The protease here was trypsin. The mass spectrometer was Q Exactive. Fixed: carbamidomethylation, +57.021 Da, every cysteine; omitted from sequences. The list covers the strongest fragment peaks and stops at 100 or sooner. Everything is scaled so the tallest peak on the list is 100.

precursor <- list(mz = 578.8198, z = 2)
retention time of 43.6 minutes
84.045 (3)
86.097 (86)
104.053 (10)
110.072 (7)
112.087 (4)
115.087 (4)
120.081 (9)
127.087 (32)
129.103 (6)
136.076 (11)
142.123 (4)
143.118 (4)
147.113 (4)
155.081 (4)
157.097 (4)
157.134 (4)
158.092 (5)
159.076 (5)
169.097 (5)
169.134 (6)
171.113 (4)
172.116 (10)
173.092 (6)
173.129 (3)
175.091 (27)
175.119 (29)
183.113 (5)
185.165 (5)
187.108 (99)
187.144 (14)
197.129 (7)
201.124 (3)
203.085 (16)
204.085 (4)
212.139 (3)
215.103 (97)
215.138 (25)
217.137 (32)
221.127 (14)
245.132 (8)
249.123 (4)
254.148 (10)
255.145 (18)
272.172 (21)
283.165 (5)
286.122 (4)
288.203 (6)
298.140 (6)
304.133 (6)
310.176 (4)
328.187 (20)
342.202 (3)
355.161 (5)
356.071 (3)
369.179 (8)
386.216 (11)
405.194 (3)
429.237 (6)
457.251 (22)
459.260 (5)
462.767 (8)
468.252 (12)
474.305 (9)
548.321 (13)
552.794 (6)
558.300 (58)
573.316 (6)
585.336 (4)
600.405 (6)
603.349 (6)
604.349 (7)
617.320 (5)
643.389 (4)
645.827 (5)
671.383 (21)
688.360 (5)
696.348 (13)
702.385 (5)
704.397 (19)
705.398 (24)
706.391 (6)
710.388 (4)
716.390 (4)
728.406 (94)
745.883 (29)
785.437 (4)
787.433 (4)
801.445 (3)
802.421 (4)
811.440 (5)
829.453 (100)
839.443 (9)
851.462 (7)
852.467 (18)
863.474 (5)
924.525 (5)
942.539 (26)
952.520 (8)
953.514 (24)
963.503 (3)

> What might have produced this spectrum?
{"DVLTGLTANPR": "99%"}

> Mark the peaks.
175.12 (y1 +R) | 272.17 (y2 +P) | 386.22 (y3 +N) | 457.25 (y4 +A) | 558.30 (y5 +T) | 671.38 (y6 +L) | 728.41 (y7 +G) | 829.45 (y8 +T) | 942.54 (y9 +L) | 215.10 (b2 +DV) | 328.19 (b3 +L) | 429.24 (b4 +T) | 158.09 (y1-NH3) | 255.15 (y2-NH3) | 710.39 (y7-H2O) | 811.44 (y8-H2O) | 924.53 (y9-H2O) | 462.77 (y9-H2O²⁺) | 310.18 (b3-H2O) | 187.11 (a2) | 143.12 (internal GL-CO) | 155.08 (internal TA-H2O) | 159.08 (internal TG) | 171.11 (internal GL) | 173.09 (internal TA) | 187.14 (internal LT-CO) | 197.13 (internal LT-H2O) | 215.14 (internal LT) | 86.10 (imm L/I) | 112.09 (imm R-NH3)
Another precursor seems to contribute: AMTFTESVIR, charge 2, m/z 577.80; its peaks: 203.09 (b2) | 288.20 (y2) | 304.13 (b3) | 474.31 (y4) | 603.35 (y5) | 704.40 (y6) | 851.46 (y7)